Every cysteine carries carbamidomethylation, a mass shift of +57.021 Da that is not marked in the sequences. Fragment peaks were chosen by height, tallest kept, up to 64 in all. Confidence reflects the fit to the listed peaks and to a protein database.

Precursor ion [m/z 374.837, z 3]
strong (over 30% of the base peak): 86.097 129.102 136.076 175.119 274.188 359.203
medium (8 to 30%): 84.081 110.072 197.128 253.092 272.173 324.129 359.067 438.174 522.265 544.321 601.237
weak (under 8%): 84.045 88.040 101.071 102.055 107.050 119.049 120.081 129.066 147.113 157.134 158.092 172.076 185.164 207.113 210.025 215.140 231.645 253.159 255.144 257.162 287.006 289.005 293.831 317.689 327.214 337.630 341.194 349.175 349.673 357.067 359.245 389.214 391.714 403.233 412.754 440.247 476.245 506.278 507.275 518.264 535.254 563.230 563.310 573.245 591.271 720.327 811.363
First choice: DHANYYSPR
Certainty: very high
Molecular formula: C49H67N15O16
Theoretical neutral mass: 1121.4890 Da
Neutral mass: 1121.489 Da
Residues whose order the peaks leave open: D1-H2
Assigned peaks:
136.076  immonium Y
359.203  y_3
175.119  y_1
438.174  b_4
110.072  immonium H
601.237  b_5
272.173  y_2
253.092  b_2
324.129  b_3
522.265  y_4
573.245  a_5
341.194  y_3-H2O
88.040  a_1
158.092  y_1-NH3
255.144  y_2-NH3

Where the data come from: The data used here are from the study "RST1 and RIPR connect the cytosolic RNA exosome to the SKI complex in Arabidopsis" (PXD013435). Taxonomy: Arabidopsis thaliana. Recorded for this sample: strain: Col-0; material: flower buds. The sample was digested using trypsin. Spectrometer: Q Exactive.